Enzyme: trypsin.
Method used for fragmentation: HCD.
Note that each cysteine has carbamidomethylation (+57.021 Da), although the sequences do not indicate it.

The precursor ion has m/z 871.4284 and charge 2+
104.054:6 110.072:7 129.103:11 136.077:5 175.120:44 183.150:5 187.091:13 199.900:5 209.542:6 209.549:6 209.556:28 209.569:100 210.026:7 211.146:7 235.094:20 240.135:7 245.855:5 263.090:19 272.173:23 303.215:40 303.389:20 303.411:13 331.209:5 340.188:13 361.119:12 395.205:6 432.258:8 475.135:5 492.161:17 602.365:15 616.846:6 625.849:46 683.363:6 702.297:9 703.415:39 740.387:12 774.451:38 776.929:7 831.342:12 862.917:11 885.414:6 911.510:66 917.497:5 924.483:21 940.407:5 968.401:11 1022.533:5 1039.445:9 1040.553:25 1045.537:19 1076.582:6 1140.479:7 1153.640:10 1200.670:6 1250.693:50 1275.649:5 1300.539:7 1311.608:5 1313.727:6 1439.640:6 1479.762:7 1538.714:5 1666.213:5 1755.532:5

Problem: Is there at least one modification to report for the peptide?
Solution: The answer is no.

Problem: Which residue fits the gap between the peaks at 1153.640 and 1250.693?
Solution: The spacing of 97.053 matches proline (P), whose residue mass is 97.053.

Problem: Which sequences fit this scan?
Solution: MMNDPLEHATGIEKR, probability 99%

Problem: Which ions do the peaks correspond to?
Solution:
m/z 104.054: Imm-M
m/z 110.072: Imm-H
m/z 175.120: y1+
m/z 183.150: int. PL-CO
m/z 211.146: int. PL
m/z 235.094: a2+
m/z 263.090: b2+
m/z 303.215: y2+
m/z 340.188: int. PLE
m/z 361.119: int. MND
m/z 432.258: y3+
m/z 475.135: b4-NH3+
m/z 492.161: b4+
m/z 602.365: y5+
m/z 616.846: y11-H2O++
m/z 625.849: y11++
m/z 683.363: y12++
m/z 702.297: b6+
m/z 703.415: y6+
m/z 740.387: y13++
m/z 774.451: y7+
m/z 831.342: b7+
m/z 862.917: p-NH3++
m/z 911.510: y8+
m/z 940.407: a8+
m/z 968.401: b8+
m/z 1022.533: y9-H2O+
m/z 1039.445: b9+
m/z 1040.553: y9+
m/z 1140.479: b10+
m/z 1153.640: y10+
m/z 1250.693: y11+
m/z 1439.640: b13+
m/z 1479.762: y13+

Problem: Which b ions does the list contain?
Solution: b2, b4, b6, b7, b8, b9, b10 and b13.

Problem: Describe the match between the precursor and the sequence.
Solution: theoretical_mz=871.4216; error=+7.8 ppm.

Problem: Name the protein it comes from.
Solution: RH49324p (COX5B, Q86NN8), residues 62 to 76.